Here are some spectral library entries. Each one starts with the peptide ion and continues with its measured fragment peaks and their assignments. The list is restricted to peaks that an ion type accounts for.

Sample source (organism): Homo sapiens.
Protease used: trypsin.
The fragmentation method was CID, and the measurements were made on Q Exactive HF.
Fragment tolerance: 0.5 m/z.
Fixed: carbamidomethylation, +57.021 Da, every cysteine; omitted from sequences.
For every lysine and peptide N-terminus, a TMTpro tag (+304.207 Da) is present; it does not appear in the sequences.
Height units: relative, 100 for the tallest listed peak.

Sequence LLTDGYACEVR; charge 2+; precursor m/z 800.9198
274.20; 7.2 = y(2)
390.24; 8.5 = a(1)
418.29; 27.0 = b(1)
419.15; 2.5 = b(1) M+1
531.39; 14.4 = b(2)
546.26; 1.6 = y(4)-NH3
563.28; 2.4 = y(4)
614.40; 1.5 = b(3)-H2O
632.45; 5.7 = b(3)
634.31; 4.6 = y(5)
729.39; 2.5 = b(4)-H2O
747.45; 76.2 = b(4)
748.46; 10.1 = b(4) M+1
792.04; 13.0 = precursor-H2O 2+
804.45; 1.8 = b(5)
854.39; 100.0 = y(7)
855.38; 18.9 = y(7) M+1
967.54; 8.0 = b(6)
968.58; 2.1 = b(6) M+1
969.42; 8.8 = y(8)
970.39; 2.6 = y(8) M+1
1038.52; 9.2 = b(7)
1039.55; 2.1 = b(7) M+1
1070.49; 21.7 = y(9)
1071.45; 5.4 = y(9) M+1
1183.55; 33.4 = y(10)
1184.54; 9.5 = y(10) M+1
1198.57; 4.0 = b(8)
1327.64; 16.4 = b(9)
1328.60; 3.8 = b(9) M+1
1426.73; 7.0 = b(10)
1427.71; 3.0 = b(10) M+1
Estimated probability: 99%

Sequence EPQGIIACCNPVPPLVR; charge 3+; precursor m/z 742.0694
434.34; 10.5 = b(1)
484.27; 2.5 = y(4)
513.24; 3.3 = b(2)-H2O
563.39; 3.0 = y(5)-H2O
581.35; 100.0 = y(5)
582.32; 15.6 = y(5) M+1
587.35; 3.9 = b(8) 2+
641.76; 3.2 = y(11) 2+
715.41; 2.6 = b(10)-H2O 2+
716.31; 4.5 = b(4)
724.42; 26.0 = b(10) 2+
773.00; 9.7 = b(11) 2+
777.46; 9.2 = y(7)
822.50; 34.7 = b(12) 2+
829.47; 15.0 = b(5)
830.55; 3.4 = b(5) M+1
891.54; 2.9 = y(8)
919.62; 3.1 = b(14) 2+
942.55; 14.8 = b(6)
943.51; 3.1 = b(6) M+1
1013.57; 8.8 = b(7)
1014.51; 2.7 = b(7) M+1
1025.58; 3.9 = b(16) 2+
1051.55; 2.8 = y(9)
1447.67; 5.4 = b(10)
1643.80; 3.1 = b(12)
Estimated probability: 99%

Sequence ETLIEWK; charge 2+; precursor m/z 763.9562
434.25; 25.8 = b(1)
451.34; 78.6 = y(1)
452.28; 12.7 = y(1) M+1
535.26; 19.2 = b(2)
637.40; 51.3 = y(2)
648.35; 43.9 = b(3)
649.47; 20.2 = b(3) M+1
755.08; 100.0 = precursor-H2O 2+
879.51; 24.8 = y(4)
890.55; 55.4 = b(5)
891.62; 14.2 = b(5) M+1
992.53; 15.0 = y(5)
1076.55; 31.9 = b(6)
1093.67; 28.3 = y(6)
Estimated probability: 95%

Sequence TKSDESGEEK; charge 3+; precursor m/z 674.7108
451.32; 15.9 = y(1)
520.93; 100.0 = b(4) 2+
580.33; 18.9 = y(2)
581.49; 6.8 = y(2) M+1
585.45; 31.2 = b(5) 2+
628.80; 17.5 = b(6) 2+
668.76; 16.6 = precursor-H2O 3+
721.91; 20.6 = b(8) 2+
766.36; 14.5 = y(4)
786.47; 20.8 = b(9) 2+
808.93; 11.1 = y(9) 2+
853.46; 22.7 = y(5)
964.47; 11.9 = y(6)-H2O
982.49; 41.5 = y(6)
983.49; 13.2 = y(6) M+1
1184.53; 6.6 = y(8)
Estimated probability: 99%